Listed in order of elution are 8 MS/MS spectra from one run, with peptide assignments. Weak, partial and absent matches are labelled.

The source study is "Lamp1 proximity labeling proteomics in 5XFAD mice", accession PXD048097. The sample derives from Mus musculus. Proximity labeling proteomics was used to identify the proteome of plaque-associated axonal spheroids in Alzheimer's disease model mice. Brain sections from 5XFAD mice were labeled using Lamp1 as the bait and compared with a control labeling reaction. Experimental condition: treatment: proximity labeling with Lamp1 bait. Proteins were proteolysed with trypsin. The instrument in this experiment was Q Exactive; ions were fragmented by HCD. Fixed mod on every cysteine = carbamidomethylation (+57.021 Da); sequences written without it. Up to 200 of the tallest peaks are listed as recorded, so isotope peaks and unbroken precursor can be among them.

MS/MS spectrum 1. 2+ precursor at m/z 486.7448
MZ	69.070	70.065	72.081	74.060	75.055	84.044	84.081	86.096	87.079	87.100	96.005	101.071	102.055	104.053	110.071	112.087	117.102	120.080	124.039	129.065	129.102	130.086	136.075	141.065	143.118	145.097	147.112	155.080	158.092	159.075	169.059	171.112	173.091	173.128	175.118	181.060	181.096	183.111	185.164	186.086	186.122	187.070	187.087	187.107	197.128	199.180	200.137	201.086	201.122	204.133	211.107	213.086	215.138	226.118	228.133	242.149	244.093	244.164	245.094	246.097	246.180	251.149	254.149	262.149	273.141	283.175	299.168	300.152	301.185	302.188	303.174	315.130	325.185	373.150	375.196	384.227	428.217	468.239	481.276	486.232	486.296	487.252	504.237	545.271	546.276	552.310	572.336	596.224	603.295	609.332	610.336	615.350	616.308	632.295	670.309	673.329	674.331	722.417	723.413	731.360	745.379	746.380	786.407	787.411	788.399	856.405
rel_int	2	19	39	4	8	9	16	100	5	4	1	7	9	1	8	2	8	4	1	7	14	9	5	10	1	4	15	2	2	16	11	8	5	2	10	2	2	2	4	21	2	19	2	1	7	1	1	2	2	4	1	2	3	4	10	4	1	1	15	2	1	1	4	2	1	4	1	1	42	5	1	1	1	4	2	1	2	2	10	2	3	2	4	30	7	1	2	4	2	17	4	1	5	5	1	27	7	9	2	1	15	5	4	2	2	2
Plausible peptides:
1. GQ[Deamidated]IGAPM[Oxidation]PGK [95%]
Matched peaks: imm(P) (70.07), imm(K-NH3) (84.08), imm(L/I) (86.10), imm(L/I) isotope (87.10), int(GA-CO) (101.07), imm(M) (104.05), int(GA) (129.07), y1-H2O (129.10), y1-NH3 (130.09), int(IG-CO) (143.12), y1 (147.11), int(PG) (155.08), a2 (159.08), b2-H2O (169.06), int(IG) (171.11), y2-H2O (186.12), b2 (187.07), y2-NH3 (187.11), y2 (204.13), int(GAP) (226.12), int(IGA) (242.15), int(PM[Oxidation]) (245.09), int(PM[Oxidation]) isotope (246.10), y5²⁺ (273.14), y3-H2O (283.18), b3 (300.15), y3 (301.19), y3 isotope (302.19), int(GAPM[Oxidation]) (373.15), y5-CH4SO (481.28), y5 (545.27), y5 isotope (546.28), y6-CH4SO (552.31), y7-CH4SO (609.33), y7-CH4SO isotope (610.34), y6 (616.31), y7 (673.33), y7 isotope (674.33), y8-CH4SO (722.42), y8 (786.41), y8 isotope (787.41)

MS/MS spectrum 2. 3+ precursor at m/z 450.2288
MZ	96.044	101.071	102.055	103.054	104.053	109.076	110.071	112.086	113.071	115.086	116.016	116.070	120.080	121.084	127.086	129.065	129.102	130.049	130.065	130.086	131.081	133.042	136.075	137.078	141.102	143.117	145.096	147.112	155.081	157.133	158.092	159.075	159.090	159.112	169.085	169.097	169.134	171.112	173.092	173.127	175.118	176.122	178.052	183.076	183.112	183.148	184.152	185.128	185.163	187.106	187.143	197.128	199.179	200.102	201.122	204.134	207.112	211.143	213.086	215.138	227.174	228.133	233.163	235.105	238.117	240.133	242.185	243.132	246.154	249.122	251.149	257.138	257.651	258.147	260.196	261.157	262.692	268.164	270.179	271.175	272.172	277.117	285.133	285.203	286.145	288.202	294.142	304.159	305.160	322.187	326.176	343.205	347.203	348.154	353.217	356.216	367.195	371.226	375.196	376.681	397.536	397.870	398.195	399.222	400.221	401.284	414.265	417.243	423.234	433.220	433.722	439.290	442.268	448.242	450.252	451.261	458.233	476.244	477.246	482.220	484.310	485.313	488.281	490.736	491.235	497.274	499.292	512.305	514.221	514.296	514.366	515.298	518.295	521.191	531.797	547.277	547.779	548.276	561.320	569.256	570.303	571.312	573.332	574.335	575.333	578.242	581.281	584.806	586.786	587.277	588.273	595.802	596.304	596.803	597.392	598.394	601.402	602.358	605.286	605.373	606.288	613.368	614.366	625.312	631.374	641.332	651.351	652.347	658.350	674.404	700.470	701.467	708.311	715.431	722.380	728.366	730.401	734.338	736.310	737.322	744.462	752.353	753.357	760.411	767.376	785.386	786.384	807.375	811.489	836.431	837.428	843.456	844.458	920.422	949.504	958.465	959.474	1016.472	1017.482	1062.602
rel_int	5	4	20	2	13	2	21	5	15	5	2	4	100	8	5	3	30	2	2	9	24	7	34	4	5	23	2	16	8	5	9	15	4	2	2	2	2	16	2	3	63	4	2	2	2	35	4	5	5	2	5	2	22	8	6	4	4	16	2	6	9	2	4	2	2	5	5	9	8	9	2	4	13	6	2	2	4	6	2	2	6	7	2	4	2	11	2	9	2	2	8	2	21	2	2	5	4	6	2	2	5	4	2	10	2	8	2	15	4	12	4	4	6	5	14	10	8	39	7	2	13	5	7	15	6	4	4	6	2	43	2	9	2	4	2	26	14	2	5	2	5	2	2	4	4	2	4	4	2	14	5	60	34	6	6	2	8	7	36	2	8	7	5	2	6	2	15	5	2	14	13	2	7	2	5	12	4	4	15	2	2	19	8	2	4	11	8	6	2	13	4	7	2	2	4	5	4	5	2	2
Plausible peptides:
1. GTPLDTEVPLER and a sodium ion in place of a proton (+21.982 Da), position not fixed by the fragments [90%]
Matched peaks: imm(E) (102.06), imm(R-NH3) (112.09), a2 (131.08), y1-NH3 (158.09), b2 (159.08), y1 (175.12), y1 isotope (176.12), a3 (228.13), b3-H2O (238.12), y4²⁺ (257.65), y2 (304.16), y2 isotope (305.16), int(E[Cation:Na]VP) (348.15), y10³⁺ (397.54), y10³⁺ isotope (397.87), y3 (417.24), y7²⁺ (433.22), y7²⁺ isotope (433.72), y8-NH3²⁺ (482.22), y8²⁺ (490.74), y8²⁺ isotope (491.24), y4-NH3 (497.27), y4 (514.30), y4 isotope (515.30), y9²⁺ (547.28), y9²⁺ isotope (547.78), y9²⁺ 2nd isotope (548.28), int(PLDTE[Cation:Na]) (578.24), y10²⁺ (595.80), y10²⁺ isotope (596.30), y10²⁺ 2nd isotope (596.80), y5 (613.37), y5 isotope (614.37), a7 (708.31), b7 (736.31)

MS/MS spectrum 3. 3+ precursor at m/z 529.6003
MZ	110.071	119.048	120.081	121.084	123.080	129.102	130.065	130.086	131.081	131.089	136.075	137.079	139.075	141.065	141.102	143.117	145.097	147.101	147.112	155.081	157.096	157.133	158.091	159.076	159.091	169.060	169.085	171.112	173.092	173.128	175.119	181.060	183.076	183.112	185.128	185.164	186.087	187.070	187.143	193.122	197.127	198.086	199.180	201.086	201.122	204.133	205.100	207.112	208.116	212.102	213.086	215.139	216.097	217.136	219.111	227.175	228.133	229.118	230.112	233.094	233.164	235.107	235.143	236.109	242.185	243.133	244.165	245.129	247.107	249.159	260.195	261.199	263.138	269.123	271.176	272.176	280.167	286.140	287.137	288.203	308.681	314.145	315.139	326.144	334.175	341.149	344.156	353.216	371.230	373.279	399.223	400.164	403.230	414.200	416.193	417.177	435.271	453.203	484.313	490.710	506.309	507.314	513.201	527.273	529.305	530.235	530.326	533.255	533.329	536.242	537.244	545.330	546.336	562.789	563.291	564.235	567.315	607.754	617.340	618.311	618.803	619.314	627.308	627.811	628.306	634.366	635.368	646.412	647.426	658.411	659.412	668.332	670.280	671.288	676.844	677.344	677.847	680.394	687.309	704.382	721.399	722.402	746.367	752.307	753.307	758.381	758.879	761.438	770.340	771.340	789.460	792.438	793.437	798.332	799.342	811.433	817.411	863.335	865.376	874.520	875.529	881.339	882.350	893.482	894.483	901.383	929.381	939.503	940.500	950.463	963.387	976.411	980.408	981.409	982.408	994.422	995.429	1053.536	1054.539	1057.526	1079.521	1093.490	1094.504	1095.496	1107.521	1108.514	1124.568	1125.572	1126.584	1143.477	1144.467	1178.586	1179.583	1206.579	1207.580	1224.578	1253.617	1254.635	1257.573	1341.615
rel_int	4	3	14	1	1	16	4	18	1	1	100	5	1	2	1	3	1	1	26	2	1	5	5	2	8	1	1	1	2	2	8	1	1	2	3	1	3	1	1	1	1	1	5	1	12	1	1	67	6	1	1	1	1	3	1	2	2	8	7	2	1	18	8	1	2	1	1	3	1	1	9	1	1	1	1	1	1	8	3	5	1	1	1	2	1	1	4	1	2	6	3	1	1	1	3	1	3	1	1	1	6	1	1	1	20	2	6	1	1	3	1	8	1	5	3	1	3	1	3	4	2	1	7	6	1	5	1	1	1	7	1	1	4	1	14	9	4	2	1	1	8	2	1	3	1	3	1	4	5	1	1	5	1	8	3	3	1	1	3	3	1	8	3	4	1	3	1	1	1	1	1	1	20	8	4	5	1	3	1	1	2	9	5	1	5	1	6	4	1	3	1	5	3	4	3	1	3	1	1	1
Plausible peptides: unidentified

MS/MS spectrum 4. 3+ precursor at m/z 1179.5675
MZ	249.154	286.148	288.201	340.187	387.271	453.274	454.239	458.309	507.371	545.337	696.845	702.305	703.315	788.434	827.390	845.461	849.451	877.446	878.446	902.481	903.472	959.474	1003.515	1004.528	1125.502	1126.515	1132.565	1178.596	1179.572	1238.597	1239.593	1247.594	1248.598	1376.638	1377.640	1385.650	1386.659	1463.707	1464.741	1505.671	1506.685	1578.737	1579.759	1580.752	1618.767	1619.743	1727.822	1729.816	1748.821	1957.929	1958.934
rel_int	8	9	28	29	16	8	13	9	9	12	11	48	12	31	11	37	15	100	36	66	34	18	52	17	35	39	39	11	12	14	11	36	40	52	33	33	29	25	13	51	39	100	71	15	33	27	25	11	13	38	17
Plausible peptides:
1. ERPAPPGTAPPSYAADPLELEEDETGGGWSAVLR as its M+1 isotope [99%]
Matched peaks: b2 (286.15), y2 (288.20), int(PLE) (340.19), y3 (387.27), b4 (454.24), y4 (458.31), y5 (545.34), b14²⁺ (696.85), y7 (788.43), y8 (845.46), a9 (849.45), b9 (877.45), b9 isotope (878.45), y9 (902.48), b19²⁺ (959.47), y10 (1003.52), y11 (1132.57), y12 (1247.59), y12 isotope (1248.60), y13 (1376.64), y13 isotope (1377.64), b15 (1463.71), y14 (1505.67), y14 isotope (1506.69), b16 (1578.74), y15 (1618.77), y16-H2O (1729.82), y18 (1957.93), y18 isotope (1958.93)

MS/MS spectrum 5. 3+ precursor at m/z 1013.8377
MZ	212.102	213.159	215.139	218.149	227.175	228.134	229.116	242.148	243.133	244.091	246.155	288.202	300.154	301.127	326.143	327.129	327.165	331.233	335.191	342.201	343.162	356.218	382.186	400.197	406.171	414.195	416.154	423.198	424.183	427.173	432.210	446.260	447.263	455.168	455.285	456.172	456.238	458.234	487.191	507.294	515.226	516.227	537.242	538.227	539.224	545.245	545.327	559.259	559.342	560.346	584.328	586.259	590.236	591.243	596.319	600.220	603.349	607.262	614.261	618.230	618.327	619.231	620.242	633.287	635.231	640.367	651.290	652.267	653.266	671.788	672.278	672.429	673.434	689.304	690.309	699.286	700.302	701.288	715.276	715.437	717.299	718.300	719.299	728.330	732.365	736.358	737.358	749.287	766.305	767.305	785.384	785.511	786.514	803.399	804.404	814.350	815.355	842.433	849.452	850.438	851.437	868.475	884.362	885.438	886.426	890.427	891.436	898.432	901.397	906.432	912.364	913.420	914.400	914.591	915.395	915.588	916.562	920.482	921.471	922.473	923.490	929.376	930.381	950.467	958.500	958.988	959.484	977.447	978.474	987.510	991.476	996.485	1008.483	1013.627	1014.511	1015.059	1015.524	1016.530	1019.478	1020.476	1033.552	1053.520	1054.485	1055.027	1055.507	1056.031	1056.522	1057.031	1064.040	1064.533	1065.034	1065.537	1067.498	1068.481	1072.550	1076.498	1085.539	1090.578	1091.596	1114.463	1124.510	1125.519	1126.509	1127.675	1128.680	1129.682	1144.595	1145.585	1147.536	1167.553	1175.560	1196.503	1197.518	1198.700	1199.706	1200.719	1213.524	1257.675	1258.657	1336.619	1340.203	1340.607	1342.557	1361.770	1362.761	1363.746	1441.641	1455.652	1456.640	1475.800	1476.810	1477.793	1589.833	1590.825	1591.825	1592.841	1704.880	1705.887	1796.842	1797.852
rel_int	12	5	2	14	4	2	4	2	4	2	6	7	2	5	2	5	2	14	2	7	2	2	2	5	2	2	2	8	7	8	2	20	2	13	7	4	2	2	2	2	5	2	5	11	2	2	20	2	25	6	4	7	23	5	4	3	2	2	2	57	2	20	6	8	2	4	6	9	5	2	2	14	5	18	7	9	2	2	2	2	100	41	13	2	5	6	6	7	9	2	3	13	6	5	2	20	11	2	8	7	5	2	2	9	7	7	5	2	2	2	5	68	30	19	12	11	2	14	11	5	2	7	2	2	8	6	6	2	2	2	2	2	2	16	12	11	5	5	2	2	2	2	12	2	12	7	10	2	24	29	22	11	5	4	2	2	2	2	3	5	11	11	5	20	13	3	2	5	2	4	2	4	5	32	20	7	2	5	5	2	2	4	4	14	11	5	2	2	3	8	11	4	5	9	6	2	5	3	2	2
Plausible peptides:
1. MADHYVPVPGGPNNN[Deamidated]NYANVELILDIAK [45%]
2. MADHYVPVPGGPNN[Deamidated]NNYANVELILDIAK [25%]
3. MADHYVPVPGGPNNNN[Deamidated]YANVELILDIAK [20%]
4. MADHYVPVPGGPN[Deamidated]NNNYANVELILDIAK [5%]
Same sequence; the site is what is uncertain.
Matched peaks for the leading candidate: int(PN) (212.10), int(EL-CO) (215.14), y2 (218.15), int(LI) (227.18), int(VE) (229.12), int(EL) (243.13), int(DIA) (300.15), int(HY) (301.13), int(PNN) (326.14), y3 (331.23), int(VEL) (342.20), int(NVE) (343.16), int(ELI) (356.22), int(HYV) (400.20), int(ANVE) (414.20), int(DHY) (416.15), int(PGGPN) (423.20), a4 (427.17), y4 (446.26), y4 isotope (447.26), b4 (455.17), int(VELI) (455.29), b4 isotope (456.17), int(ADHY) (487.19), int(DHYV) (515.23), int(DHYV) isotope (516.23), int(PGGPNN) (537.24), y5 (559.34), y5 isotope (560.35), a5 (590.24), a5 isotope (591.24), b5-H2O (600.22), b5 (618.23), b5 isotope (619.23), y6 (672.43), y6 isotope (673.43), a6 (689.30), a6 isotope (690.31), b6-H2O (699.29), b6 (717.30), b6 isotope (718.30), b6 2nd isotope (719.30), y7 (785.51), y7 isotope (786.51), b7 (814.35), b7 isotope (815.36), b8 (913.42), y17²⁺ (958.50), y18-NH3²⁺ (978.47), y20-H2O²⁺ (1055.03), y20-NH3²⁺ (1055.51), y20²⁺ (1064.04), y20²⁺ isotope (1064.53), y20²⁺ 2nd isotope (1065.03), y20²⁺ 3rd isotope (1065.54), b10 (1067.50), b11 (1124.51), b11 isotope (1125.52), y10 (1127.68), y10 isotope (1128.68), y10 2nd isotope (1129.68), y11 (1198.70), y11 isotope (1199.71), y11 2nd isotope (1200.72), y12 (1361.77), y13 (1475.80), y13 isotope (1476.81), y14 (1590.83), y14 isotope (1591.83), y14 2nd isotope (1592.84), y15 (1704.88), y15 isotope (1705.89)

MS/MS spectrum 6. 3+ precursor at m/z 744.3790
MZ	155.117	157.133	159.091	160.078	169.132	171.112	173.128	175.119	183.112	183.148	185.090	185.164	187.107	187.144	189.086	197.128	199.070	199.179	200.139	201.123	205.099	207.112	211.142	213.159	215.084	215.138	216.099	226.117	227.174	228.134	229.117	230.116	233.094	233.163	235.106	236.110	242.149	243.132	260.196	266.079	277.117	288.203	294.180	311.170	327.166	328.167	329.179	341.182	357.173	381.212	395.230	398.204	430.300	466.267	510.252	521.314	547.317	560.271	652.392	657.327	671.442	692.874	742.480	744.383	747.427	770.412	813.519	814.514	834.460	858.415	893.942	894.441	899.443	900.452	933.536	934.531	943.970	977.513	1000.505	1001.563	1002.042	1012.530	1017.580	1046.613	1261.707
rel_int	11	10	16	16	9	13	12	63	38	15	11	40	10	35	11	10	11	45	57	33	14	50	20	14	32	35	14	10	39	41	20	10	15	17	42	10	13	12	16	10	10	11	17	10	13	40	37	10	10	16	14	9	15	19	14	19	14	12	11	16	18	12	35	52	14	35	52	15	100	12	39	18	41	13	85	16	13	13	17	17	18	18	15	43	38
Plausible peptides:
1. MTLVASEDYGDTLAAIQGLLK with a sodium ion in place of a proton (+21.982 Da) (unlocalised) [90%]
Matched peaks: y3²⁺ (187.14), a2 (205.10), b2-H2O (215.08), b2 (233.09), y2 (260.20), b3-H2O (328.17), y4 (430.30), y6 (671.44), y13²⁺ (692.87), y7 (742.48), y8 (813.52), y17²⁺ (893.94), y17²⁺ isotope (894.44)

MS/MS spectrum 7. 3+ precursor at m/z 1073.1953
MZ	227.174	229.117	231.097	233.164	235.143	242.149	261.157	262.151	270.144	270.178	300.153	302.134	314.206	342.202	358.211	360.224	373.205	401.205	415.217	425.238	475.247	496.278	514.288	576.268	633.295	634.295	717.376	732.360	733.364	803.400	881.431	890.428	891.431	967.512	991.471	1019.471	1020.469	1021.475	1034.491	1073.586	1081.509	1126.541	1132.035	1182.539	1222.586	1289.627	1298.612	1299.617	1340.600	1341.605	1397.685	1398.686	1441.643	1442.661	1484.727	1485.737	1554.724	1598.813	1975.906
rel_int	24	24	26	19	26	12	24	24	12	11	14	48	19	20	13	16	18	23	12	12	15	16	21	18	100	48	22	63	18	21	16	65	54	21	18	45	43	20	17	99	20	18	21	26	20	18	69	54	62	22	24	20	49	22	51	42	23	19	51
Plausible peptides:
1. VLTEAVDDITSVDDFLSVSEN[Deamidated]HILEDVNK [85%]
Matched peaks: y2 (261.16), int(EAV) (300.15), int(TEA) (302.13), b3 (314.21), y3 (360.22), int(LTEA) (415.22), b4-H2O (425.24), y4 (475.25), b5-H2O (496.28), b5 (514.29), y6 (717.38), y8 (967.51), b11-H2O (1126.54), y11 (1298.61), y11 isotope (1299.62), y12 (1397.69), y12 isotope (1398.69), y13 (1484.73), y13 isotope (1485.74)

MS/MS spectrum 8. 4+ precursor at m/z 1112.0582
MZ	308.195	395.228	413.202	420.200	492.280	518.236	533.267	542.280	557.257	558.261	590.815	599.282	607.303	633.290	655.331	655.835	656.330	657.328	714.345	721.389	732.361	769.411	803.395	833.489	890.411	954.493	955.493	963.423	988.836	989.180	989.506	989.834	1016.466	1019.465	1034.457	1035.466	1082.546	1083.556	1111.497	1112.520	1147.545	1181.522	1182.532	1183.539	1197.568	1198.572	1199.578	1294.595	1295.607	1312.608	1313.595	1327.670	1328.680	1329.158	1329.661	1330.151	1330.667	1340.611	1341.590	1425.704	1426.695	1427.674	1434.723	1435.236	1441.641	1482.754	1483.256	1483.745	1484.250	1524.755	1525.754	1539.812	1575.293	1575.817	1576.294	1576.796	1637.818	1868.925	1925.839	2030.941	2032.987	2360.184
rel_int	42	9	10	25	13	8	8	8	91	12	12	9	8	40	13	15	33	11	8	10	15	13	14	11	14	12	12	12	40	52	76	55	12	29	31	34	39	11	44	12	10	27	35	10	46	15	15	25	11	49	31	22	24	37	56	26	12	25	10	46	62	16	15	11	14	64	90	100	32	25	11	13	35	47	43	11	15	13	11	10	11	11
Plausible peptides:
1. LWESMSTQAFLPSPPLPSDILTYTELVLDDQGQLVHMNR as its M+3 isotope [90%]
Matched peaks: int(PPL) (308.20), int(LPSP) (395.23), int(LPSD) (413.20), y3 (420.20), int(PSPPL) (492.28), y9-NH3²⁺ (533.27), y4 (557.26), y4 isotope (558.26), y10²⁺ (599.28), int(PPLPSD) (607.30), y5 (656.33), y5 isotope (657.33), y6 (769.41), y8 (954.49), y8 isotope (955.49), b8 (963.42), y26³⁺ (988.84), b9 (1034.46), b9 isotope (1035.47), y9 (1082.55), y9 isotope (1083.56), b10 (1181.52), b10 isotope (1182.53), b10 2nd isotope (1183.54), y10 (1197.57), y10 isotope (1198.57), y10 2nd isotope (1199.58), b11 (1294.60), b11 isotope (1295.61), y11 (1312.61), y23²⁺ (1329.16), y23²⁺ isotope (1329.66), y12 (1425.70), y12 isotope (1426.70), y26²⁺ (1482.75), y26²⁺ isotope (1483.26), y26²⁺ 2nd isotope (1483.75), y26²⁺ 3rd isotope (1484.25), y13 (1524.76), y13 isotope (1525.75), y14 (1637.82)